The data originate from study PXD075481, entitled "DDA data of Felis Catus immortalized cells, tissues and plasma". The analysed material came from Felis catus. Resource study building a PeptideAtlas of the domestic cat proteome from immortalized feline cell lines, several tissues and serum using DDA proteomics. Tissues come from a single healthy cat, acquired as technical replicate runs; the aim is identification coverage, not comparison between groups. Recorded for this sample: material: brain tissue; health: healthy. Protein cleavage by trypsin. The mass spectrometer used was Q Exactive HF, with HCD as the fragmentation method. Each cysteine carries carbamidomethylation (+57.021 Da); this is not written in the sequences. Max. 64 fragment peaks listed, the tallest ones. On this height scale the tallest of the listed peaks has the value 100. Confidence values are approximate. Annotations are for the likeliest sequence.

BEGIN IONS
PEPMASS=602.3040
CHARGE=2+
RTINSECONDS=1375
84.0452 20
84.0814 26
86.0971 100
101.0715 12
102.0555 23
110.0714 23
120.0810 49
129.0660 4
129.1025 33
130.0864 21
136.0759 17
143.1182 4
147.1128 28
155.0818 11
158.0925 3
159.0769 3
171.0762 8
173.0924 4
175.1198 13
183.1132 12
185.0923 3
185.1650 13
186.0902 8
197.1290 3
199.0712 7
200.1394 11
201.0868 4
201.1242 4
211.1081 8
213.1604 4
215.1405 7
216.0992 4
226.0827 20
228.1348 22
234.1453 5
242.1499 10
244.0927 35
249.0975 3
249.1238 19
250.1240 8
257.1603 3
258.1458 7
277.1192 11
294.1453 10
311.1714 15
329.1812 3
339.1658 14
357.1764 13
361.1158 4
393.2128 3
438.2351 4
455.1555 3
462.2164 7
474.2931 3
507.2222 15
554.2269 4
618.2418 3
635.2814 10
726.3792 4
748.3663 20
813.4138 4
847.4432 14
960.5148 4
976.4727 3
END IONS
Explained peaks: 147.1128 is y1, 507.2222 is y4, 635.2814 is y5, 748.3663 is y6, 960.5148 is y8, 244.0927 is b2, 357.1764 is b3, 129.1025 is y1-H2O, 130.0864 is y1-NH3, 200.1394 is y2-H2O, 201.1242 is y2-NH3, 226.0827 is b2-H2O, 339.1658 is b3-H2O, 438.2351 is b4-H2O, 102.0555 is a1, 216.0992 is a2, 329.1812 is a3, 173.0924 is int(EA-CO), 185.1650 is int(IV-CO), 201.0868 is int(EA), 213.1604 is int(IV), 228.1348 is int(NI), 242.1499 is int(IQ), 361.1158 is int(CEA), 84.0452 is Imm-E-H2O, 84.0814 is Imm-K-NH3, 86.0971 is Imm-L/I, 101.0715 is Imm-Q
Proposed sequence: ENIVIQCEAK - 0.99
Modifications: only the fixed ones
Monoisotopic mass: 1202.5965 Da
Matched intensity: 61%
Backbone bonds with an ion: 6 of 9
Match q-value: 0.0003
Source protein: Neuronal cell adhesion molecule (NRCAM, A0ABI7X4R3)
Protein positions: 62-71
Organism: Felis catus
Stretches of unproven order: E1-N2, C7-A9